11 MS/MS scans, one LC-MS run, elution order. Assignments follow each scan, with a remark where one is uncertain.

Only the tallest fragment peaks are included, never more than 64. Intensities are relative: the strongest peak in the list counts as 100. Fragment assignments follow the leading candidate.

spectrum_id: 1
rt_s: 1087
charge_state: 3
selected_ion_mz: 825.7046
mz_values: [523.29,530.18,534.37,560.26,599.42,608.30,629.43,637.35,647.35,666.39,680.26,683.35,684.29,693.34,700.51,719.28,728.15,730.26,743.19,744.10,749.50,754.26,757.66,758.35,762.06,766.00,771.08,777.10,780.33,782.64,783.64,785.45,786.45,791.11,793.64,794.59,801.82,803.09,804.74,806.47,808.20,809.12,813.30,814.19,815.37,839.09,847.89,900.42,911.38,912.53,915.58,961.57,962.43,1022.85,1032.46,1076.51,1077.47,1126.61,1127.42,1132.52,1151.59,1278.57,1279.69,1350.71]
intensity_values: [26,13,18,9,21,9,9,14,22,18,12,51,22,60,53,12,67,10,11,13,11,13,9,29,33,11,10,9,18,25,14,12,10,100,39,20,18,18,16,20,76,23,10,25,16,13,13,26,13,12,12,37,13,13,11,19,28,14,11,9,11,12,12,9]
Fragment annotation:
- 560.26: b3
- 599.42: y11^2
- 608.30: y5-18
- 647.35: b4
- 666.39: b10-18^2 or y6-17
- 683.35: y6
- 684.29: y6 isotope
- 700.51: y13^2
- 911.38: y8
- 961.57: b6
- 962.43: b6 isotope
- 1076.51: b7
- 1126.61: y10
- 1127.42: y10 isotope
- 1278.57: b9
- 1279.69: b9 isotope
What it could be:
1. (+229.16)-DQSSWQN(+0.98)SDASQEVGGHQER (confidence 85%)
2. (+229.16)-DQSSWQ(+0.98)NSDASQEVGGHQER (confidence 15%)
Positional isomers that this scan does not fully resolve.

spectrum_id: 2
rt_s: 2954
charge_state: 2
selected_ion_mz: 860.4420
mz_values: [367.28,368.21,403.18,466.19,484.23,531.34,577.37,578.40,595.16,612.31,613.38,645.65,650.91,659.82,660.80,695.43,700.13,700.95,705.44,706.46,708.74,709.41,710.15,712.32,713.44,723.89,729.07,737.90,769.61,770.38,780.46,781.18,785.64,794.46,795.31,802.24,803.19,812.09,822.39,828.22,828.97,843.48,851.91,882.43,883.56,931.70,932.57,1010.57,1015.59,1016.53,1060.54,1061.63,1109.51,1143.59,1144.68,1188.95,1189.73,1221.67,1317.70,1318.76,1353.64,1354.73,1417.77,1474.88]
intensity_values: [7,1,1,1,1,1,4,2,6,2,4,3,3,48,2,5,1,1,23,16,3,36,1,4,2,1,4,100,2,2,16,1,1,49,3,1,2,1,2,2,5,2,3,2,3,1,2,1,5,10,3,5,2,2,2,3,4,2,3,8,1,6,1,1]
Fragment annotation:
- 367.28: b1
- 368.21: b1 isotope
- 577.37: b3
- 578.40: b3 isotope
- 659.82: b9^2
- 705.44: b4
- 1015.59: y9
- 1060.54: b7
- 1317.70: b9
What it could be:
1. (+229.16)-HPLQPEEQEVGID (confidence 99%)

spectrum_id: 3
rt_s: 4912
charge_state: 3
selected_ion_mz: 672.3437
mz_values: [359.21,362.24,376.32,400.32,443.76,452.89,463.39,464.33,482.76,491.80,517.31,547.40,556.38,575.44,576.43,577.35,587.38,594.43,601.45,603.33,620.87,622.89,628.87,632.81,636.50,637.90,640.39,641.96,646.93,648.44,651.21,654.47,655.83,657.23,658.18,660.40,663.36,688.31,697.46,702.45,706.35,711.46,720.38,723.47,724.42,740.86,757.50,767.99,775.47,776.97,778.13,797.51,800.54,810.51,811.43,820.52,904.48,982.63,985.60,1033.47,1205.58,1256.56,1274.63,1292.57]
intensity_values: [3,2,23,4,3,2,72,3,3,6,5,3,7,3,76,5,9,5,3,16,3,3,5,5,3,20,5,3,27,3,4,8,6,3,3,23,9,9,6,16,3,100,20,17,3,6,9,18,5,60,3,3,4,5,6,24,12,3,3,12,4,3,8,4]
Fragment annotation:
- 362.24: y4^2
- 376.32: y1
- 400.32: b2
- 463.39: y2
- 464.33: y2 isotope
- 491.80: y7^2
- 517.31: b7^2
- 556.38: y8^2
- 576.43: y3
- 577.35: y3 isotope
- 603.33: b9^2
- 620.87: y9^2
- 637.90: b10-18^2
- 646.93: b10^2
- 660.40: a4
- 688.31: b4
- 711.46: b11-18^2
- 720.38: b11^2
- 723.47: y4
- 724.42: y4 isotope
- 757.50: b5-18
- 767.99: b12-18^2
- 775.47: b5
- 776.97: b12^2
- 810.51: y5
- 811.43: b13-18^2
- 820.52: b13^2
- 904.48: b6
- 982.63: y7
- 1033.47: b7
- 1205.58: b9
- 1274.63: b10-18
- 1292.57: b10
What it could be:
1. (+229.16)-GIC(+57.02)QSEEN(+0.98)GSFLSK(+229.16) (confidence 95%)

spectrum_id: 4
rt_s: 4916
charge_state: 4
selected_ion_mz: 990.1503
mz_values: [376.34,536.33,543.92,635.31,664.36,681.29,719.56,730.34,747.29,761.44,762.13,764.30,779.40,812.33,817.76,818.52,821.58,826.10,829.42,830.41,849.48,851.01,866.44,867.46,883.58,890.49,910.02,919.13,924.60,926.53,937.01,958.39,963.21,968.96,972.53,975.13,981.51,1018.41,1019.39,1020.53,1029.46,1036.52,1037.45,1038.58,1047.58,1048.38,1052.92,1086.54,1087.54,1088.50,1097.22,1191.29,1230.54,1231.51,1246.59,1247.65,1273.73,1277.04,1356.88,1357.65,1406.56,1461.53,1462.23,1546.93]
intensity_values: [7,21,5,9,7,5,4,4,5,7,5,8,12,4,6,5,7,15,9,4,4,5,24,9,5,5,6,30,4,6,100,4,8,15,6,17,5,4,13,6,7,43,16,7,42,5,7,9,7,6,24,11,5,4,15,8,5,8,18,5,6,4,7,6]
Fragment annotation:
- 376.34: y1
- 536.33: y2
- 543.92: y7^2
- 635.31: b5
- 664.36: y3
- 681.29: y9^2
- 747.29: b6-17
- 764.30: b6
- 779.40: y4
- 826.10: y11^2
- 849.48: y5-17
- 866.44: y5
- 867.46: y5 isotope
- 883.58: b16^2
- 919.13: y13^2
- 1018.41: b9-18
- 1019.39: b9-17
- 1020.53: b9-17 isotope
- 1029.46: y6
- 1036.52: b9
- 1037.45: b9 isotope
- 1047.58: y15^2
- 1086.54: y7
- 1087.54: y7 isotope
- 1097.22: y16^2
- 1191.29: y18^2
- 1246.59: y8 or b11
- 1356.88: y21^2 or b24^2
- 1406.56: b12
- 1461.53: y23^2
What it could be:
1. NNC(+57.02)FVESGQPIC(+57.02)GNGMVEQGEEC(+57.02)DC(+57.02)GYSDQC(+57.02)K(+229.16) (confidence 99%)

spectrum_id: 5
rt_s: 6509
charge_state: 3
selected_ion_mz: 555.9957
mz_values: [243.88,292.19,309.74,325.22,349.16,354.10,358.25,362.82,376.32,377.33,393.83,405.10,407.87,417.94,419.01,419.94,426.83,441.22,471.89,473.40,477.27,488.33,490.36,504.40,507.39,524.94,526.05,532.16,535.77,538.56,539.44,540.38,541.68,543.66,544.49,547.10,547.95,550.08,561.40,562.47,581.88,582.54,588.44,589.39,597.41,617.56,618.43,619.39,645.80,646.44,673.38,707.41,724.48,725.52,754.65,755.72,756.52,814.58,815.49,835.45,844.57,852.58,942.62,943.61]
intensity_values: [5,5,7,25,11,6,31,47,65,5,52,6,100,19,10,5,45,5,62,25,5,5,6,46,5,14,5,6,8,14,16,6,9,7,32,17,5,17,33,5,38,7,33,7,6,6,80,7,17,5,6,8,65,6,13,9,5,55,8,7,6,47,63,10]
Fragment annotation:
- 358.25: y1-18 or b4^2
- 362.82: y4^2
- 376.32: y1
- 377.33: y1 isotope
- 407.87: b5^2
- 426.83: y5^2
- 471.89: b6^2
- 490.36: b2
- 504.40: y2
- 524.94: y7^2
- 544.49: b7-18^2
- 550.08: prec-18^3
- 561.40: y3
- 562.47: y3 isotope
- 581.88: b8^2
- 618.43: b3
- 619.39: b3 isotope
- 645.80: b9^2
- 707.41: y4-17
- 724.48: y4
- 725.52: y4 isotope
- 814.58: b5
- 815.49: b5 isotope
- 852.58: y5
- 942.62: b6
- 943.61: b6 isotope
What it could be:
1. (+229.16)-LFQPVQYGQK(+229.16) (confidence 99%)

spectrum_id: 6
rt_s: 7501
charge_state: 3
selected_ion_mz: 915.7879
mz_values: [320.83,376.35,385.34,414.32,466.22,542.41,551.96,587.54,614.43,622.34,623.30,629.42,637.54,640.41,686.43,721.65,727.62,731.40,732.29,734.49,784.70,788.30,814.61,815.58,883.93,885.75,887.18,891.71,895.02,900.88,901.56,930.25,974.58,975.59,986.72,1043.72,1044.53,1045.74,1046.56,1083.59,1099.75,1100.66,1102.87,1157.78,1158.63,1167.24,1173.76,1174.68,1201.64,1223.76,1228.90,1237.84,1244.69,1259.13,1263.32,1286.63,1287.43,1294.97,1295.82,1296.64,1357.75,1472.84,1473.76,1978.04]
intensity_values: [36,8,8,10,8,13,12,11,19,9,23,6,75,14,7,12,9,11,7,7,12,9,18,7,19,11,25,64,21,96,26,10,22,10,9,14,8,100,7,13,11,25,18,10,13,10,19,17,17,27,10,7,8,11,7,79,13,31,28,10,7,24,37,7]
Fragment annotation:
- 320.83: y5^2
- 385.34: y6^2
- 414.32: b2
- 542.41: b3
- 551.96: b9^2
- 587.54: b10^2
- 623.30: b11^2
- 629.42: b4
- 637.54: y10^2
- 640.41: y5
- 814.61: b6
- 815.58: b6 isotope
- 974.58: b7
- 975.59: b7 isotope
- 1045.74: b8
- 1046.56: b8 isotope
- 1102.87: y20^2
- 1157.78: y21-18^2 or y9-17
- 1173.76: b10
- 1174.68: y9
- 1228.90: b21^2
- 1244.69: b11
- 1357.75: b12
- 1472.84: b13
What it could be:
1. (+229.16)-ALQSGQC(+57.02)AGAALDVFT(+27.99)EEPPRDR (confidence 85%)
2. something else (confidence 15%)

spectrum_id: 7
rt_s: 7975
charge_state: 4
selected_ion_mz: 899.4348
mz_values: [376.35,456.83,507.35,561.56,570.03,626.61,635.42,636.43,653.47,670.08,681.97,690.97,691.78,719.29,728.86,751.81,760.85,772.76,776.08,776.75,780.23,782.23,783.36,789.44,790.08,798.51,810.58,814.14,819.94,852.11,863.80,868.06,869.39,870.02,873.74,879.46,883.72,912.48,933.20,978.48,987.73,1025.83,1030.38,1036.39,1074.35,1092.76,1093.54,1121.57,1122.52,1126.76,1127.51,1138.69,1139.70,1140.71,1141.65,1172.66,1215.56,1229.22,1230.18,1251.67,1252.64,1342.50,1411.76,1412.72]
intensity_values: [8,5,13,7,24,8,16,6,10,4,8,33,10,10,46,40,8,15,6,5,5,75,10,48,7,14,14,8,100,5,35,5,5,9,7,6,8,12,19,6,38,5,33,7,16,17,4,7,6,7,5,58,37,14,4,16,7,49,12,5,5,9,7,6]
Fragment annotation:
- 376.35: y1
- 456.83: y5^2
- 507.35: y2
- 570.03: y7^2
- 626.61: y8^2
- 635.42: y3
- 653.47: b14^3
- 690.97: b15^3
- 728.86: b16^3
- 782.23: b17^3
- 798.51: y4 or b5
- 912.48: y5
- 933.20: y20^3 or b21^3
- 987.73: b22^3
- 1030.38: b23^3
- 1092.76: b16^2
- 1121.57: y7-17
- 1122.52: y7-17 isotope
- 1138.69: y7
- 1139.70: y7 isotope
- 1172.66: b17^2
- 1229.22: b18^2
- 1251.67: y8
- 1342.50: b20^2
- 1411.76: y9
- 1412.72: y9 isotope
What it could be:
1. (+229.16)-N(+0.98)ARPEDLMNM(+15.99)QHC(+57.02)NLLC(+57.02)LPENYQMK(+229.16) (confidence 45%)
2. (+229.16)-NARPEDLMN(+0.98)M(+15.99)QHC(+57.02)NLLC(+57.02)LPENYQMK(+229.16) (confidence 30%)
3. (+229.16)-NARPEDLMNM(+15.99)QHC(+57.02)N(+0.98)LLC(+57.02)LPENYQMK(+229.16) (confidence 10%)
4. something else (confidence 15%)
Positional isomers that this scan does not fully resolve.

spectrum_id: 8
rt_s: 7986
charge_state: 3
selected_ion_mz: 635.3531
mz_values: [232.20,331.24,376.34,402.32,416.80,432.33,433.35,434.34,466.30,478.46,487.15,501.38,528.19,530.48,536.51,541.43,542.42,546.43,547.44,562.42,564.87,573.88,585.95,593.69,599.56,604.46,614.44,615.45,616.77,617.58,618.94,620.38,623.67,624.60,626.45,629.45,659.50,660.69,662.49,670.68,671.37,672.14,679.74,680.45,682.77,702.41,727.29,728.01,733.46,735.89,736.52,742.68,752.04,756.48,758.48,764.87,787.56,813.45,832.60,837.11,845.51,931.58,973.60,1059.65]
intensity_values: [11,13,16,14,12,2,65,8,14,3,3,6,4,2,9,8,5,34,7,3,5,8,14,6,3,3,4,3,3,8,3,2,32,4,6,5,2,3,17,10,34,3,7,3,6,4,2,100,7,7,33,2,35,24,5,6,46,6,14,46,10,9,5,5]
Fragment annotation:
- 232.20: y2
- 331.24: y3
- 402.32: y4
- 416.80: b5^2
- 466.30: b6^2
- 501.38: y5
- 530.48: b7^2
- 564.87: b8-18^2
- 573.88: b8^2
- 604.46: b3
- 702.41: b10^2
- 733.46: b4
- 752.04: b11^2
- 758.48: y7
- 787.56: b12^2
- 832.60: b5
- 837.11: b13^2
- 845.51: y8
- 931.58: b6
- 973.60: y9
- 1059.65: b7
What it could be:
1. (+229.16)-FVQEVVQSQ(+0.98)QVAVGR (confidence 80%)
2. (+229.16)-FVQEVVQSQQ(+0.98)VAVGR (confidence 10%)
Positional isomers that this scan does not fully resolve.

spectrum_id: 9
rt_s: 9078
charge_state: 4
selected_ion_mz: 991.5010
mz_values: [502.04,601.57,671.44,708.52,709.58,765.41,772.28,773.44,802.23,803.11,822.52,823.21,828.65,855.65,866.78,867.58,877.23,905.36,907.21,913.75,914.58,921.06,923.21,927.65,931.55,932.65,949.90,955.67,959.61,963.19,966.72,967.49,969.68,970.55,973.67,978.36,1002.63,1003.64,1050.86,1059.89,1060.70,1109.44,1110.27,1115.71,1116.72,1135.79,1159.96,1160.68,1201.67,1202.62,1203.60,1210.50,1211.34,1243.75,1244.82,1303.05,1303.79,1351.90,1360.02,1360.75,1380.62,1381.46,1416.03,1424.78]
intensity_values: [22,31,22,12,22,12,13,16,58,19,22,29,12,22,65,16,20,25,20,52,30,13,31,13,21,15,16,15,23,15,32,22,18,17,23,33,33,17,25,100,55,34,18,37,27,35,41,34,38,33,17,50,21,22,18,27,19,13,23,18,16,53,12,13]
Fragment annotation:
- 671.44: b4
- 709.58: y12^2
- 765.41: y4
- 773.44: y13^2 or y21^3
- 802.23: y14^2
- 866.78: y15^2
- 907.21: y25^3
- 923.21: y16^2
- 931.55: b6
- 932.65: b6 isotope
- 949.90: y26^3
- 966.72: y17^2
- 973.67: y6
- 1002.63: b7
- 1003.64: b7 isotope
- 1059.89: y19^2
- 1060.70: y7
- 1109.44: y20^2
- 1115.71: b8 or b19^2
- 1159.96: y21^2
- 1210.50: y22^2
- 1243.75: b9
- 1244.82: b9 isotope
- 1303.05: y24^2
- 1351.90: b24^2
- 1360.02: y25^2
- 1416.03: b26^2
What it could be:
1. (+229.16)-ELQAMEALQNGQTTVEGSIEGQSAGAASHAM(+15.99)IEK(+229.16) with an M+2 precursor (confidence 80%)
2. (+229.16)-ELQAMEALQN(+0.98)GQTTVEGSIEGQSAGAASHAM(+15.99)IEK(+229.16) with an M+1 precursor (confidence 10%)
A deamidated peptide is hard to tell from a heavier isotope of the unmodified one.

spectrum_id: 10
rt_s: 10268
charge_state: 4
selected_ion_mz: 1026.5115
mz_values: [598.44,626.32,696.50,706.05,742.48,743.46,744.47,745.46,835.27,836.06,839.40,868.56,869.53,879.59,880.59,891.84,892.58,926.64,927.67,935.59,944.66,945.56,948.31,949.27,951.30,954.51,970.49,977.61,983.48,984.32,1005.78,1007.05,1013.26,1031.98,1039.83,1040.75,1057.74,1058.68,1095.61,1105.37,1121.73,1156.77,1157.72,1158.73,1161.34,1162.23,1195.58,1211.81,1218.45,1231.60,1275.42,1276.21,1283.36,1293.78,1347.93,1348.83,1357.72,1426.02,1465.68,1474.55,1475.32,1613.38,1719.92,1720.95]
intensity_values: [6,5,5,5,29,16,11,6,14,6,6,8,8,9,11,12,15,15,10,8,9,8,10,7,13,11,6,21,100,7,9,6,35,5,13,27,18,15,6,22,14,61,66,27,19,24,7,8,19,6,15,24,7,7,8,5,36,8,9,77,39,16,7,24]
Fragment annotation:
- 706.05: y14^2
- 742.48: y7
- 743.46: y7 isotope
- 835.27: b13^2
- 879.59: y8
- 891.84: b14^2
- 926.64: b7-18
- 927.67: b7-18 isotope
- 944.66: b7
- 948.31: b15^2
- 977.61: y9-17
- 1039.83: y20^2 or b8-18
- 1057.74: b8
- 1058.68: b8 isotope
- 1095.61: y21-18^2
- 1156.77: b9
- 1161.34: y22^2
- 1195.58: y12
- 1275.42: y24^2
What it could be:
1. (+229.16)-LQGSELSLVPHYDILEPEELAENTSGGDHPSTQGPR with an M+1 precursor (confidence 40%)
2. (+229.16)-LQ(+0.98)GSELSLVPHYDILEPEELAENTSGGDHPSTQGPR (confidence 30%)
3. something else (confidence 30%)

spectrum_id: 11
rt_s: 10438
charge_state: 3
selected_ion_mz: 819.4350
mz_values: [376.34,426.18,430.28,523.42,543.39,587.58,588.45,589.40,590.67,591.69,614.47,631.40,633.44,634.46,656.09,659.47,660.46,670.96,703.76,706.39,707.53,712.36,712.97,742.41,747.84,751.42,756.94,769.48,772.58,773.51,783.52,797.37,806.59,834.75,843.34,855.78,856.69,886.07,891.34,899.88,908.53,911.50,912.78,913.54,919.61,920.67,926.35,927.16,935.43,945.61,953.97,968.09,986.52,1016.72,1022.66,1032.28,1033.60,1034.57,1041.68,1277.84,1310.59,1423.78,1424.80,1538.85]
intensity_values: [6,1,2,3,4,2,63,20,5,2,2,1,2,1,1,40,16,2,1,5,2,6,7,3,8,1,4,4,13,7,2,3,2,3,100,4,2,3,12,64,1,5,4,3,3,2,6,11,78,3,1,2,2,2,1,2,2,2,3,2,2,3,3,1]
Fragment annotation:
- 376.34: y1
- 543.39: b3
- 588.45: y3
- 589.40: y3 isotope
- 659.47: y4
- 660.46: y4 isotope
- 706.39: b4
- 707.53: b4 isotope
- 712.36: b10^2
- 769.48: b11^2
- 772.58: y5
- 773.51: y5 isotope
- 843.34: b12^2
- 899.88: b13^2
- 908.53: b6
- 919.61: y6
- 920.67: y6 isotope
- 935.43: b14^2
- 1016.72: y7-17
- 1033.60: y7
- 1423.78: b10
What it could be:
1. (+229.16)-SILYDSNC(+57.02)QLNFIAPDK(+229.16) (confidence 99%)

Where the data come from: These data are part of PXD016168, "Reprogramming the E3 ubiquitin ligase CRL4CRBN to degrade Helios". Material from Homo sapiens was analysed. Peptides were generated by digestion with trypsin. Spectra were recorded on Orbitrap Fusion Lumos using CID fragmentation. Fragment tolerance: 0.5 m/z.